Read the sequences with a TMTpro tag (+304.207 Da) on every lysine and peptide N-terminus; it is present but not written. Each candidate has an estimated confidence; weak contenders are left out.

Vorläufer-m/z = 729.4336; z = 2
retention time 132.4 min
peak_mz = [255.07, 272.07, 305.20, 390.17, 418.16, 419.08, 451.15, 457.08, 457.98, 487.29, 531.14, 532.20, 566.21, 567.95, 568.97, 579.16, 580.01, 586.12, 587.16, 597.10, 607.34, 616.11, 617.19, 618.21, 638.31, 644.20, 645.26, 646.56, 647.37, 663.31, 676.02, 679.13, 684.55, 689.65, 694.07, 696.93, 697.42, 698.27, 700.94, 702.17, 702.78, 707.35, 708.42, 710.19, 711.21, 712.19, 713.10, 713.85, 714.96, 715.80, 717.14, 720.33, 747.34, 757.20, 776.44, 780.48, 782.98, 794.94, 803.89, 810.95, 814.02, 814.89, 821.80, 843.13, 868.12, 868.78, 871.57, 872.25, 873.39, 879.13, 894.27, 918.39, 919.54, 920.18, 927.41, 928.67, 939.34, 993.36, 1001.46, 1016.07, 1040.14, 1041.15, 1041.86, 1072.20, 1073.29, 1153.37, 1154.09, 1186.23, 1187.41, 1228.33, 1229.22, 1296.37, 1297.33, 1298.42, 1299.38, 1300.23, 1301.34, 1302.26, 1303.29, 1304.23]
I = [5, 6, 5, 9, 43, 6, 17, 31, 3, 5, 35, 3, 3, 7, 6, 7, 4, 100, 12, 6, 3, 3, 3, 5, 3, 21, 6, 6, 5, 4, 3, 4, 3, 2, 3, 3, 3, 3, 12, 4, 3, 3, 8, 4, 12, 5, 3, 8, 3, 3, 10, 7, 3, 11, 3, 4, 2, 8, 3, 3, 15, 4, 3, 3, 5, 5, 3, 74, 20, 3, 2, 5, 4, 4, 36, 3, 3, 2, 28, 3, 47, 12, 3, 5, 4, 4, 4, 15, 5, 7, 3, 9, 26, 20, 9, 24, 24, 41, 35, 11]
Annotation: 586.12 y5; 872.25 b5; 1040.14 y9; 418.16 b1; 927.41 y8; 531.14 b2; 457.08 y4; 1001.46 b6; 644.20 b3; 873.39 b5 isotope; 1186.23 b8; 814.02 y7; 700.94 y6; 1041.15 y9 isotope; 587.16 y5 isotope; 757.20 b4; 390.17 a1; 567.95 y5-H2O; 272.07 y2; 419.08 b1 isotope; 645.26 b3 isotope; 1187.41 b8 isotope; 814.89 y7 isotope; 457.98 y4 isotope; 532.20 b2 isotope
Best hit: LIIIDEANPR
ID confidence: secure, 99%
PTMs: only the fixed ones
Precursor error: -3.3 ppm
Bonds covered: 7 of 9
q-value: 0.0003

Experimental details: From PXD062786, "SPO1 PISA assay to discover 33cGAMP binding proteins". Species: Bacillus phage SPO1. Conditions of this sample: material: phage-infected cell lysate; extract: soluble protein after heat treatment (PISA); multiplexed conditions: buffer control, 3′3′-cGAMP 200 µM, 3′3′-cGG 200 µM; heat gradient 48–58 °C. Peptides were produced with trypsin as the protease. MS2 spectra: CID, acquired on Orbitrap Eclipse. Fragments were measured at unit resolution, so match them within 0.5 m/z.